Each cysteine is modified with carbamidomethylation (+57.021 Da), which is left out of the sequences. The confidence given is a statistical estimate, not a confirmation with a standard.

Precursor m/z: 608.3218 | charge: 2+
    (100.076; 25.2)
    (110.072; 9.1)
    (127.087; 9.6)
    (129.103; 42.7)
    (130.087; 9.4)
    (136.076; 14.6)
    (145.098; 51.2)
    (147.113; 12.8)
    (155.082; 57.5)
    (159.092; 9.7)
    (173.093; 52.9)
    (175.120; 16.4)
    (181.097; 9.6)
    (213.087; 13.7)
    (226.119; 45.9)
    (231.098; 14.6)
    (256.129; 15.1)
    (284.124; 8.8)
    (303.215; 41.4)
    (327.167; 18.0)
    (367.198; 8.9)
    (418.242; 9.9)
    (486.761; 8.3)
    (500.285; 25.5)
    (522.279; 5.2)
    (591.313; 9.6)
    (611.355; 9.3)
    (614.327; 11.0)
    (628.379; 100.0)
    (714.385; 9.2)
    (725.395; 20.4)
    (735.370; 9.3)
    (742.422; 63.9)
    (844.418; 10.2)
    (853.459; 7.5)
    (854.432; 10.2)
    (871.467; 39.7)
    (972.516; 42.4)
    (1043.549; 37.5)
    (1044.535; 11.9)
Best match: ATATENPLDRK
Certainty: 99%
Modified residues: none
Molecular formula: C50H86N16O19
Bond coverage: 8 of 10
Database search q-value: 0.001
Protein: Aconitate hydratase, mitochondrial (tca-3, Q7S4W0)
Residues: 25-35
Protein's organism: Neurospora crassa
Observed mass: 1214.629 Da
Specificity: one end was not made by the enzyme
Stretches of unproven order: A1-T2, P7-L8
Peak annotations:
    (100.076; 25.2) "unknown"
    (110.072; 9.1) "unknown"
    (127.087; 9.6) "unknown"
    (129.103; 42.7) "y1-H2O"
    (130.087; 9.4) "y1-NH3"
    (136.076; 14.6) "unknown"
    (145.098; 51.2) "a2"
    (147.113; 12.8) "y1"
    (155.082; 57.5) "b2-H2O"
    (159.092; 9.7) "unknown"
    (173.093; 52.9) "b2"
    (175.120; 16.4) "unknown"
    (181.097; 9.6) "unknown"
    (213.087; 13.7) "internal TE-H2O"
    (226.119; 45.9) "b3-H2O"
    (231.098; 14.6) "internal TE"
    (256.129; 15.1) "unknown"
    (284.124; 8.8) "unknown"
    (303.215; 41.4) "y2"
    (327.167; 18.0) "b4-H2O"
    (367.198; 8.9) "unknown"
    (418.242; 9.9) "y3"
    (486.761; 8.3) "y8++"
    (500.285; 25.5) "unknown"
    (522.279; 5.2) "y9++"
    (591.313; 9.6) "unknown"
    (611.355; 9.3) "y5-NH3"
    (614.327; 11.0) "unknown"
    (628.379; 100.0) "y5"
    (714.385; 9.2) "unknown"
    (725.395; 20.4) "y6-NH3"
    (735.370; 9.3) "unknown"
    (742.422; 63.9) "y6"
    (844.418; 10.2) "unknown"
    (853.459; 7.5) "y7-H2O"
    (854.432; 10.2) "y7-NH3"
    (871.467; 39.7) "y7"
    (972.516; 42.4) "y8"
    (1043.549; 37.5) "y9"
    (1044.535; 11.9) "unknown"

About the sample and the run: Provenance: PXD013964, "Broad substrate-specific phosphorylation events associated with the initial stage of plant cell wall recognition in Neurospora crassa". The origin of the sample is Neurospora crassa. The sample: strain: FGSC 2489; genotype: wild type; medium: Vogel's salts, pre-grown on 2% sucrose; treatment: cellobiose; dose: 0.5%; time: 2 minute. Digestion: trypsin. The instrument in this experiment was Q Exactive.